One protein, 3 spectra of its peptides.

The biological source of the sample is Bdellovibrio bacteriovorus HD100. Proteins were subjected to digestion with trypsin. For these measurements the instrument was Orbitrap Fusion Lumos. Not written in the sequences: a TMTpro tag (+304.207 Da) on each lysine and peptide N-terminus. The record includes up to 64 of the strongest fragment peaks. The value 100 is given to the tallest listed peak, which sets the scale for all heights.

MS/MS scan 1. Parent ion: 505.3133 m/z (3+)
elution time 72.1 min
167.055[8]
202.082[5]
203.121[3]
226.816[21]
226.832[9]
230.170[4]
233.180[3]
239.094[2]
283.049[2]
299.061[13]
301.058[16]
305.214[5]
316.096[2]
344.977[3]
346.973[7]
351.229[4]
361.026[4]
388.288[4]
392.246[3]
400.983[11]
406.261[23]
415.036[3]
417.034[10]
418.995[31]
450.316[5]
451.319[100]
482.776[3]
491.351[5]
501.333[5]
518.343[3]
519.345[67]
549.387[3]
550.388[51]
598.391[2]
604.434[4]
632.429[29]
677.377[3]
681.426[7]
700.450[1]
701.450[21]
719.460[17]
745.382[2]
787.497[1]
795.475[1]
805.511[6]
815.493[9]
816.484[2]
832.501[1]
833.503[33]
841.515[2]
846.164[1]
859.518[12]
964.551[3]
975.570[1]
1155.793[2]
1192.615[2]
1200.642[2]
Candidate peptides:
- TLISNMVK | 99%
Annotated peaks: 451.32: y1, 519.35: b2, 550.39: y2, 833.50: b5, 632.43: b3, 406.26: b1, 701.45: b4-H2O, 719.46: b4, 815.49: b5-H2O, 681.43: y3, 805.51: a5, 305.21: cleaved tag, 491.35: a2, 501.33: b2-H2O, 202.08: int SN, 604.43: a3, 964.55: b6, 816.48: b5-NH3, 795.48: y4

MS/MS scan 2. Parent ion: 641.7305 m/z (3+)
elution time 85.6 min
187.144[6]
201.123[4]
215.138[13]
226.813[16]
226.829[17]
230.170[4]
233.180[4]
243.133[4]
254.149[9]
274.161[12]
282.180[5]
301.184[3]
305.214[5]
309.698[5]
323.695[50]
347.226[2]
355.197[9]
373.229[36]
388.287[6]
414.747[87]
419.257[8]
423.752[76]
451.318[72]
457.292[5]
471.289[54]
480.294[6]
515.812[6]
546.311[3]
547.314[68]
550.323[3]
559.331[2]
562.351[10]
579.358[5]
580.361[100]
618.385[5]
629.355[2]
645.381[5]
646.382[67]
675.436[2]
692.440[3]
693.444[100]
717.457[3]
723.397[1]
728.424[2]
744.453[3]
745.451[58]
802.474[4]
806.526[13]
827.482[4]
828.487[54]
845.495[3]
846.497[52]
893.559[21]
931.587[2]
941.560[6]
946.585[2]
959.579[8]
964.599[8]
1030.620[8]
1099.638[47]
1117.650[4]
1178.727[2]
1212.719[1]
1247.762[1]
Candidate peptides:
- NQVVTLASIIEK | 99%
Annotated peaks: 580.36: y2, 693.44: y3, 451.32: y1, 547.31: b2, 646.38: b3, 745.45: b4, 828.49: b5-H2O, 846.50: b5, 1099.64: b8-H2O, 893.56: y5, 215.14: int TL, 806.53: y4, 562.35: y2-H2O, 1030.62: b7, 964.60: y6, 959.58: b6, 419.26: b1, 187.14: int TL-CO, 305.21: cleaved tag, 618.39: a3, 201.12: int VT, 1117.65: b8, 243.13: int IE, 717.46: a4, 744.45: y11-NH3 2+, 1178.73: y8, 629.36: b3-NH3, 675.44: y3-H2O, 946.59: y6-H2O, 347.23: y3 2+, 728.42: b4-NH3, 931.59: a6, 1212.72: b9-H2O

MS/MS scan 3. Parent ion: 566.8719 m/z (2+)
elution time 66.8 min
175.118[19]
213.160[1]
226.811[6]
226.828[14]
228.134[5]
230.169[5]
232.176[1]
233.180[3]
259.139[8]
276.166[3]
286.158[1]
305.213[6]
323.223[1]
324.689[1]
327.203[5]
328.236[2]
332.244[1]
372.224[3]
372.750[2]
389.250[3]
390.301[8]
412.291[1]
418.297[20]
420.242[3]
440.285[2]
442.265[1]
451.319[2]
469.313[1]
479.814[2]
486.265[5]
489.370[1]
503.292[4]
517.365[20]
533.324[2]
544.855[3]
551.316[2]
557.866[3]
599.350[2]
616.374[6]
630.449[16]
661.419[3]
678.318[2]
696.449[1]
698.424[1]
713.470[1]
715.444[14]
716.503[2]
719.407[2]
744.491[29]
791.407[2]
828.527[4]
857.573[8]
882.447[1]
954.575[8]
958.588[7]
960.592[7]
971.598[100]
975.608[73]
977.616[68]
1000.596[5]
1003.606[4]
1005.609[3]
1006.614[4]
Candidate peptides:
- IVINITR | 99%
Annotated peaks: 744.49: b4, 517.37: b2, 418.30: b1, 175.12: y1, 630.45: b3, 715.44: y6, 259.14: y2-NH3, 390.30: a1, 857.57: b5, 616.37: y5, 305.21: cleaved tag, 486.27: y4-NH3, 327.20: int VIN, 503.29: y4, 276.17: y2, 389.25: y3, 557.87: precursor-H2O 2+, 372.22: y3-NH3, 599.35: y5-NH3, 440.29: int VINI, 489.37: a2, 442.27: int INIT, 698.42: y6-NH3

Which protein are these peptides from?
Endolytic murein transglycosylase (mltG, Q6MRF5).

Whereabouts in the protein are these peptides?
TLISNMVK (180-187), NQVVTLASIIEK (208-219), IVINITR (261-267).

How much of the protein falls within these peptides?
covered=27; length=360 residues; coverage=8%